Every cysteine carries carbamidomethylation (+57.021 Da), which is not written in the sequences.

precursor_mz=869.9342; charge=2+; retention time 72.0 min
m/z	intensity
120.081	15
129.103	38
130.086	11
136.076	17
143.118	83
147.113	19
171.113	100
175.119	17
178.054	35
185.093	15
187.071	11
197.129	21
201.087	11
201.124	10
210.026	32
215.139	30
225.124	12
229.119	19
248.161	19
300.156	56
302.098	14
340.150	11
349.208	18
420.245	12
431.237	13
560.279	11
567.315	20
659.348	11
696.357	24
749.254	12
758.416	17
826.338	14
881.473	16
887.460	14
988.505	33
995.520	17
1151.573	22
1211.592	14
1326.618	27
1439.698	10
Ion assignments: 120.081 immonium F, 129.103 y1-H2O, 130.086 y1-NH3, 143.118 a2, 147.113 y1, 171.113 b2, 201.124 VE-CO internal, 229.119 VE internal, 248.161 y2, 300.156 b3, 349.208 y3, 420.245 y4, 567.315 y5, 696.357 y6, 881.473 y8, 995.520 y9, 1211.592 y11, 1326.618 y12, 1439.698 y13
Candidate peptides: {"AVEIDTDNGKEFATTK": "very strong, 99%"}
Modifications: none; Calculated mass: 1737.8421 Da; Precursor error: +6.7 ppm; Share of listed intensity explained: 59%; Backbone bonds with an ion: 12 of 15; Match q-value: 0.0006; Peptide ends: one end was not made by the enzyme; Order taken from the database: A1-V2, T6-D7, G9-K10

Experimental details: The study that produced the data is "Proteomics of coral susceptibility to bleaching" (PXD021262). Experimental condition: organism: Montipora capitata; material: coral tissue and skeletal matrix. Enzyme used for proteolysis: trypsin. MS/MS on Q Exactive, fragmentation by HCD.